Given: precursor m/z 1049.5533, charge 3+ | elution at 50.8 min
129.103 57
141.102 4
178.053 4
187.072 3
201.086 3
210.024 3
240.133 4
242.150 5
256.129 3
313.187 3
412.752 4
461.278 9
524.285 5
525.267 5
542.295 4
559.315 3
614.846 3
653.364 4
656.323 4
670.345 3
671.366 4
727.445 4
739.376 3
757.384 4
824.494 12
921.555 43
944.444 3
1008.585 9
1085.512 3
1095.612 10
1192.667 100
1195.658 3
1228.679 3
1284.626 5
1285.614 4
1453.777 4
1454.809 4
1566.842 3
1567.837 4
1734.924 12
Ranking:
1. EGLKNQSPTEAEKPASSSLPSSPPPQLLTR (90%)
Formula: C135H224N38O48 | Mass error: +4.0 ppm | Intensity explained: 69% | Bond coverage: 13 of 29 | Protein: Nuclear pore complex protein Nup88 (NUP88, Q99567) | Organism: Homo sapiens | Precursor neutral mass: 3145.638 Da
Assigned peaks: b2 = 187.072, int. EA = 201.086, int. QL = 242.150, int. PAS = 256.129, y7^2 = 412.752, y8^2 = 461.278, b5-H2O = 524.285, b5-NH3 = 525.267, b5 = 542.295, int. PTEAEK = 656.323, b6 = 670.345, y6 = 727.445, b7-H2O = 739.376, b7 = 757.384, y7 = 824.494, y8 = 921.555, y9 = 1008.585, y10 = 1095.612, y11 = 1192.667, b12 = 1284.626, y15 = 1566.842, y15 isotope = 1567.837, y17 = 1734.924

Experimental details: Sample species: Homo sapiens. Enzyme used for proteolysis: trypsin. How were the ions fragmented? By HCD.